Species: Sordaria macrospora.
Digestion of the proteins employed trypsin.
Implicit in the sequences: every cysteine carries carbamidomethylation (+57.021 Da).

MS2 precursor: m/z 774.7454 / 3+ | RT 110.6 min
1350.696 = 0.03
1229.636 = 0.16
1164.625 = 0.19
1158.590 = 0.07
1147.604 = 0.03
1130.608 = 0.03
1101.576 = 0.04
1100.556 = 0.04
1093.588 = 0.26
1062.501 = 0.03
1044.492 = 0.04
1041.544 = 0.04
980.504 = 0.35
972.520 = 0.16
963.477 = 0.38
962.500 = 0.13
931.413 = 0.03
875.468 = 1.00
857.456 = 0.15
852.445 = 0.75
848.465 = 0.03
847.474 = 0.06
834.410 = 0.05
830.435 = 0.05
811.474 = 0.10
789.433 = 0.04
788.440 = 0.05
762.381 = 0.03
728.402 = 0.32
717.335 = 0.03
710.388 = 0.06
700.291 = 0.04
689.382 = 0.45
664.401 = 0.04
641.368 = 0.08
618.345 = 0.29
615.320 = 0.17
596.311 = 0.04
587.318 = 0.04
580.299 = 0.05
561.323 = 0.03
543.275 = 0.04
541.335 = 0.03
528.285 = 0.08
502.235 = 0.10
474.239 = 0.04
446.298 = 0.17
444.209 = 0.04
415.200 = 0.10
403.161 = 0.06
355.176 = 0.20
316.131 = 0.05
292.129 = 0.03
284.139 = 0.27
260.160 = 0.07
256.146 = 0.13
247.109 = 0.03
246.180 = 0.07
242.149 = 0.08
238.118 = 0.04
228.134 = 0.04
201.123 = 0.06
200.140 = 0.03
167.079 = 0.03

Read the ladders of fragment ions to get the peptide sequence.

The neutral mass is 2321.214 Da for the 3+ precursor at m/z 774.7454.

For the y series, read from the C-terminus and start from water plus a proton (19.018):
y2 246.180: +227.162 = a gap that could be K + V
y4 446.298: +200.118 = a gap that could be L/I + S, or T + V
y5 561.323: +115.025 = D
y6 618.345: +57.022 = G
y7 689.382: +71.037 = A
y8 852.445: +163.063 = Y
y9 980.504: +128.059 = Q
y10 1093.588: +113.084 = L/I
y11 1164.625: +71.037 = A
y12 1350.696: +186.071 = W
Last y ion to MH+: 971.53 = a gap that this step does not resolve

b ions, from the N-terminus, starting at a proton (1.007):
b? 403.161: +402.154 = a gap that this step does not resolve
b? 502.235: +99.074 = V
b? 615.320: +113.085 = L/I
b? 728.402: +113.082 = L/I
b? 875.468: +147.066 = F
b? 972.520: +97.052 = P
b? 1158.590: +186.070 = W
b? 1229.636: +71.046 = A

Reading, N- to C-terminus: [402.154]VLLFPWALQYAGD[200.118][227.162] (unresolved stretches are given as masses). L = Leu or Ile.

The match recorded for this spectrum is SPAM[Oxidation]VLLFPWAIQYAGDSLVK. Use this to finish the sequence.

SPAM[Oxidation] accounts for the 402.154 gap (calc. 402.157).
SL accounts for the 200.118 gap (calc. 200.116).
VK accounts for the 227.162 gap (calc. 227.163).
Its calculated mass is 2321.213 Da, and the precursor gives 2321.214.

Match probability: 98%
Identified fragments: 167.079 [b(2)-18]; 201.123 [int SL]; 228.134 [a(3)]; 238.118 [b(3)-18]; 242.149 [int IQ]; 246.180 [y(2)]; 247.109 [int M[Oxidation]V]; 256.146 [int PW-28]; 284.139 [int PW]; 292.129 [int QY]; 316.131 [int PAM[Oxidation]]; 355.176 [int PWA]; 403.161 [b(4)]; 415.200 [int PAM[Oxidation]V]; 446.298 [y(4)]; 474.239 [a(5)]; 502.235 [b(5)]; 528.285 [int PAM[Oxidation]VL]; 561.323 [y(5)]; 587.318 [a(6)]; 615.320 [b(6)]; 618.345 [y(6)]; 641.368 [int PAM[Oxidation]VLL]; 664.401 [b(7)-64]; 689.382 [y(7)]; 710.388 [b(7)-18]; 728.402 [b(7)]; 811.474 [b(8)-64]; 847.474 [a(8)]; 852.445 [y(8)]; 857.456 [b(8)-18]; 875.468 [b(8)]; 962.500 [y(9)-18]; 963.477 [y(9)-17]; 972.520 [b(9)]; 980.504 [y(9)]; 1093.588 [y(10)]; 1130.608 [a(10)]; 1147.604 [y(11)-17]; 1158.590 [b(10)]; 1164.625 [y(11)]; 1229.636 [b(11)]; 1350.696 [y(12)]